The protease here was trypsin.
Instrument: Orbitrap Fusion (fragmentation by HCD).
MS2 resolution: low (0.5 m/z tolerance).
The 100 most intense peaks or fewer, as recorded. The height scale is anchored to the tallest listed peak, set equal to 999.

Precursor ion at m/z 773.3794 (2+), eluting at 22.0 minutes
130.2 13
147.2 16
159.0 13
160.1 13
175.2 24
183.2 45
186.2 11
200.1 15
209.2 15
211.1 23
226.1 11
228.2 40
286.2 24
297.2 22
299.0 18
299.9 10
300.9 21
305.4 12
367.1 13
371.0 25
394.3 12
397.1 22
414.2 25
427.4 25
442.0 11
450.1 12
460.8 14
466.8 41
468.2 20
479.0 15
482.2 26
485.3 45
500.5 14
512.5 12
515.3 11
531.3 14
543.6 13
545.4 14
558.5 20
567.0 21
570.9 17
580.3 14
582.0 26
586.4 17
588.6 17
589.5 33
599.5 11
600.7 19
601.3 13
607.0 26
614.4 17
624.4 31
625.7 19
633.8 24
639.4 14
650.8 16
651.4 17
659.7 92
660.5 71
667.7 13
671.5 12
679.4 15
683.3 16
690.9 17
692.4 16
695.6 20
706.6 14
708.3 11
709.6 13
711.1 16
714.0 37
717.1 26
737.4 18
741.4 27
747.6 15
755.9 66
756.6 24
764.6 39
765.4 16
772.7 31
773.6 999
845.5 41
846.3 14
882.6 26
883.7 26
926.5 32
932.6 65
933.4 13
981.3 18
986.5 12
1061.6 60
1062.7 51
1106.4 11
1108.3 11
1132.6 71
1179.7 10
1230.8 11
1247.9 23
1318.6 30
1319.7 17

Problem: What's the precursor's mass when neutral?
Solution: It is 1544.744 Da, since (m/z − 1.00728) × 2 gives that value.

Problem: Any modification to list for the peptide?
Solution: No, none to report.

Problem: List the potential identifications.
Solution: LNADAESGENKLER (prob. 99%)

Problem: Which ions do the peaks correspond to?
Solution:
ion	m/z
y10	1132.6
y8	932.6
y9	1061.6
y9+i	1062.7
b5	485.3
y8(2+)	466.8
y7	845.5
b2	228.2
parent-H2O(2+)	764.6
y11(2+)	624.4
y12	1318.6
b8-NH3	741.4
y13(2+)	717.1
b4	414.2
y2-H2O	286.2
y1	175.2
b2-NH3	211.1
b4-NH3	397.1
y10(2+)	567.0
b6	614.4
a6	586.4
y12+i	1319.7
b7-H2O	683.3
a2	200.1
y9(2+)	531.3
y7+i	846.3
y4	545.4
y8+i	933.4

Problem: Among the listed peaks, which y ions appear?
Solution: y1, y4, y7, y8, y9, y10, y11, y12 and y13.

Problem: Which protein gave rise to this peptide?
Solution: Amino acid transporter (BK022_16425, A0A1S1P7C6), residues 18 to 31 (shared; other genes: 1).

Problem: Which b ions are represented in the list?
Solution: b2, b4, b5 and b6.

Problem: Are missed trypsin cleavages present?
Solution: Yes, 1; the enzyme did not cut after K11.